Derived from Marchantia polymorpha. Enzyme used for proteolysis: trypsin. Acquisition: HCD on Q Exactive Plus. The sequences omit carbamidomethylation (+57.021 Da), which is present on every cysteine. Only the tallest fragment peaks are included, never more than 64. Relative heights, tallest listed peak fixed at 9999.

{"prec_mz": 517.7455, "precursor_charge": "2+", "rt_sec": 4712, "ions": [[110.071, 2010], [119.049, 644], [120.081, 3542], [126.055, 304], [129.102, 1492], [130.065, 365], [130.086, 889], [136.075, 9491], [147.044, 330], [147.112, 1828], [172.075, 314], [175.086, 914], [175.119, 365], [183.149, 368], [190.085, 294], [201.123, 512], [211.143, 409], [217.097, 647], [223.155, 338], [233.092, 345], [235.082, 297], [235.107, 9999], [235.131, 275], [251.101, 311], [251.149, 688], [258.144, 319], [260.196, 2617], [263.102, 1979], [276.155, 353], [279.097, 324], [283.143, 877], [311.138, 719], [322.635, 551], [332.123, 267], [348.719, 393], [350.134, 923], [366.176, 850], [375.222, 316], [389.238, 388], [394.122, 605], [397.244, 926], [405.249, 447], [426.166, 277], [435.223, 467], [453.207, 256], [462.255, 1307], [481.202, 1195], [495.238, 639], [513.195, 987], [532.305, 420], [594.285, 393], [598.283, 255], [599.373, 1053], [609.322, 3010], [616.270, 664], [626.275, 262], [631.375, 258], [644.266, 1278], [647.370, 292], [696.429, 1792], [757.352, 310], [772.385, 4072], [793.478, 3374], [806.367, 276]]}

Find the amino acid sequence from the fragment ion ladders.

Charge 2+ and m/z 517.7455 put the neutral mass of the precursor at 1033.476 Da.

y fragments, read from the C-terminus, starting with one water and one proton (19.018):
y1 147.112: +128.094 = K
y2 260.196: +113.084 = L/I
y3 375.222: +115.026 = D
y4 462.255: +87.033 = S
y5 609.322: +147.067 = F
y6 772.385: +163.063 = Y
Remaining mass between the last y ion and MH+: 262.10 = tentatively D + F, or M + M, order unknown

The b series is read from the N-terminus and starts from a proton (1.007):
b2 263.102: +262.095 = tentatively D + F, or M + M, order unknown
b3 426.166: +163.064 = Y

Combined: <262.095>YFSDLK. These steps give only the mass of each gap. L is written for L/I.

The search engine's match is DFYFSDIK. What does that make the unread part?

DF weighs 262.095, for the gap of 262.095.
Whole peptide: calculated 1033.476 Da, measured 1033.476.

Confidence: 0.99
Fragment ions: imm(F) at 120.081; y1-H2O at 129.102; y1-NH3 at 130.086; imm(Y) at 136.075; y1 at 147.112; a2 at 235.107; y2 at 260.196; b2 at 263.102; internal-FY-CO at 283.143; internal-FY at 311.138; internal-FSD-H2O at 332.123; internal-FSD at 350.134; y3 at 375.222; b3 at 426.166; y4 at 462.255; internal-YFSD at 513.195; y5 at 609.322; y6 at 772.385
Probable co-eluting peptide: YDDIHIPPPILEK, charge 3, m/z 517.28; its peaks: y2 at 276.155; b2 at 279.097; y3 at 389.238; b3 at 394.122; y5 at 599.373; b5 at 644.266; y6 at 696.429; b6 at 757.352; y7 at 793.478